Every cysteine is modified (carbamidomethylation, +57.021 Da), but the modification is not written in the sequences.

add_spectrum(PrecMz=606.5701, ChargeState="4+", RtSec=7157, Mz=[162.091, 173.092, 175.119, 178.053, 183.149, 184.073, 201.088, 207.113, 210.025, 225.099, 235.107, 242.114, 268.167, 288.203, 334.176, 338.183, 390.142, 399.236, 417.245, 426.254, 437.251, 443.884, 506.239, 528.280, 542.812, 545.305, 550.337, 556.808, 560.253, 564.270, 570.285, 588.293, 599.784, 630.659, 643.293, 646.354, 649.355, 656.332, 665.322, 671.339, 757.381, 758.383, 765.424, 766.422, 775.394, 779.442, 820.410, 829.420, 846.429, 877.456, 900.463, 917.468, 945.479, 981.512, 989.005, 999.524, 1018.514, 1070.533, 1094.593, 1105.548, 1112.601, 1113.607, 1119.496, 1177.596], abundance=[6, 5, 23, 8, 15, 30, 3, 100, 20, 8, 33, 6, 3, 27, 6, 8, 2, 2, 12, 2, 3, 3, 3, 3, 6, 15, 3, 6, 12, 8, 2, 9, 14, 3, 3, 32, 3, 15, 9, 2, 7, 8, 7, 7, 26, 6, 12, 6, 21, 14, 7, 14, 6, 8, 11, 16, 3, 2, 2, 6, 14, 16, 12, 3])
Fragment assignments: none made
Ranked matches: unknown
Observed mass: 2422.251 Da

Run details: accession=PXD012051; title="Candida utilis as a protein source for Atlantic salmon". Species: Salmo salar. Sample conditions: material: blood plasma. Protease for the digest: trypsin. Instrument used: Q Exactive.